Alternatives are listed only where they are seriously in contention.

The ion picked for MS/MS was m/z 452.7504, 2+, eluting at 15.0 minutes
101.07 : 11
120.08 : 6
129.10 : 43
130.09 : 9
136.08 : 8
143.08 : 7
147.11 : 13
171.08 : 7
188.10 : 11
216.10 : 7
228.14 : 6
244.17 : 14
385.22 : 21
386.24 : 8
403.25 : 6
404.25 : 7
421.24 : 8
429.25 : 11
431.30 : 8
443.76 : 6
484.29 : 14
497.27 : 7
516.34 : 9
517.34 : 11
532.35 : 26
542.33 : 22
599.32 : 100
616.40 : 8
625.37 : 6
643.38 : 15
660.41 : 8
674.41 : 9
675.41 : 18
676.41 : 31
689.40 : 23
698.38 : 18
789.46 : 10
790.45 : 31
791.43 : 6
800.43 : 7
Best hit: NTFLNAPK (99%)
PTMs: none
Chemical formula: C41H65N11O12
Precursor error: +5.3 ppm
Share of listed intensity explained: 32%
Bond coverage: 6 of 7
Protein match: Methylenetetrahydrofolate--tRNA-(uracil-5-)-methyltransferase TrmFO (trmFO, A0A8S0X6I7)
Location: 311-318
Organism: Acididesulfobacillus acetoxydans
Residues whose order the peaks leave open: N5-A6
Annotated peaks: 120.08: F immonium; 129.10: y1-H2O; 130.09: y1-NH3; 147.11: y1; 188.10: a2; 216.10: b2; 244.17: y2; 429.25: y4; 542.33: y5; 689.40: y6; 790.45: y7
Likely interfering peptide: RIDVDVQTGKVK/3 at m/z 453.27, with 385.22: b3; 431.30: y4; 484.29: b4; 532.35: y5; 599.32: b5; 660.41: y6; 698.38: b6

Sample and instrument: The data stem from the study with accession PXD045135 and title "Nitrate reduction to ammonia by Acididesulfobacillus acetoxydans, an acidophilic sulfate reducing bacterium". Sample from Acididesulfobacillus acetoxydans. Recorded for this sample: strain: DSM 29876; material: cells; medium: anoxic basal medium with glycerol and yeast extract; time: mid-exponential phase; treatment: sulfate as electron acceptor (20 mM sulfate). The protease here was trypsin. Acquisition details: instrument Orbitrap Exploris 480, fragmentation HCD.